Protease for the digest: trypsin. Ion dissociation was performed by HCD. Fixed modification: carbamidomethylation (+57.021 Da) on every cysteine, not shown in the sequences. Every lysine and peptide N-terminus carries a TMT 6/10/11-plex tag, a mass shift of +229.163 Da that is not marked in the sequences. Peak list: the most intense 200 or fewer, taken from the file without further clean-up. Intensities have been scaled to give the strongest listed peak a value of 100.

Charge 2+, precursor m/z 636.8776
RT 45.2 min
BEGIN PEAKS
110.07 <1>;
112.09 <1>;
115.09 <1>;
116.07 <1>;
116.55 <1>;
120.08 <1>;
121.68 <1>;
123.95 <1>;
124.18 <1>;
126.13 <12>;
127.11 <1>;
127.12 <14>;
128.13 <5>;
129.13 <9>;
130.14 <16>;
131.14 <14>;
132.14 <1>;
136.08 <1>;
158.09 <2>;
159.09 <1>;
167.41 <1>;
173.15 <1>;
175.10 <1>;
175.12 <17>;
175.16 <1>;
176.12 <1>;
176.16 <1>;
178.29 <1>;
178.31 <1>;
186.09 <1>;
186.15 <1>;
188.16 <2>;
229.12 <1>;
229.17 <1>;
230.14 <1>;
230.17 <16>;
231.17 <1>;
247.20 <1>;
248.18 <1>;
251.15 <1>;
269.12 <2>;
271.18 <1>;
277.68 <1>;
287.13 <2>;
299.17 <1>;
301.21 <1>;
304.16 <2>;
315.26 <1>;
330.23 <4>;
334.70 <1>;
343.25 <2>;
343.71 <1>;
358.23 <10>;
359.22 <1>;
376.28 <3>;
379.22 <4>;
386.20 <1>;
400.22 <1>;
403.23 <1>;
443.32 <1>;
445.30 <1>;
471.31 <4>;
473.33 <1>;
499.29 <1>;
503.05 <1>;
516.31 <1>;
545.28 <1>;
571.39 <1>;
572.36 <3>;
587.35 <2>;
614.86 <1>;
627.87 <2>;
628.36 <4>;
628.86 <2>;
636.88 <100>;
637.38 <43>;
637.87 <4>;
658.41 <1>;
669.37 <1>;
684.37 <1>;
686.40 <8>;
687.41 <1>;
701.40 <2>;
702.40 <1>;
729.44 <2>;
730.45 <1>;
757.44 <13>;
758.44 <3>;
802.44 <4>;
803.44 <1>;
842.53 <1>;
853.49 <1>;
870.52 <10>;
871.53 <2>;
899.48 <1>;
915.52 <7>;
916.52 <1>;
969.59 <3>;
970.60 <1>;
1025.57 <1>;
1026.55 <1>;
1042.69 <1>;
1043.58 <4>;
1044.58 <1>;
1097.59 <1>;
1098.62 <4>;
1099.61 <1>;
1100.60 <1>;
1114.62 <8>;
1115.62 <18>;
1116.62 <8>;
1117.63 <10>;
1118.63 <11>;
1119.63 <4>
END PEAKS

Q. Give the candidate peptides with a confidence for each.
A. QLTNALVER [99%]

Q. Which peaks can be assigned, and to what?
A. 112.09: R-NH3 immonium | 126.13: reporter | 127.12: reporter | 128.13: reporter | 129.13: reporter | 130.14: reporter | 131.14: reporter | 132.14: reporter 13C | 158.09: y1-NH3 | 175.12: y1 | 176.12: y1 13C | 186.09: NA internal | 229.12: VE internal | 230.17: cleaved tag | 231.17: cleaved tag 13C | 287.13: y2-NH3 | 299.17: NAL internal | 304.16: y2 | 330.23: a1 | 358.23: b1 | 386.20: y3-NH3 | 400.22: LTNA internal | 403.23: y3 | 443.32: a2 | 471.31: b2 | 499.29: y4-NH3 | 516.31: y4 | 572.36: b3 | 587.35: y5 | 627.87: parent-H2O++ | 628.36: parent-NH3++ | 628.86: parent-NH3++ 13C | 636.88: parent++ | 637.38: parent++ 13C | 637.87: parent++ 13C2 | 658.41: a4 | 684.37: y6-NH3 | 686.40: b4 | 687.41: b4 13C | 701.40: y6 | 702.40: y6 13C | 729.44: a5 | 730.45: a5 13C | 757.44: b5 | 758.44: b5 13C | 802.44: y7 | 803.44: y7 13C | 842.53: a6 | 853.49: b6-NH3 | 870.52: b6 | 871.53: b6 13C | 915.52: y8 | 916.52: y8 13C | 969.59: b7 | 970.60: b7 13C

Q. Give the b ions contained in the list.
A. b1, b2, b3, b4, b5, b6 and b7.

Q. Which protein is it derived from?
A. COP9 signalosome complex subunit 3 (COPS3, Q9UNS2, Homo sapiens), residues 106 to 114; number of other genes with the same peptide: 2.

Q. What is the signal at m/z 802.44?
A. For m/z 802.44, the assignment is y7: the last 7 residues (TNALVER), charge 1+.

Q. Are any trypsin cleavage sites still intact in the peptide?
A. Zero.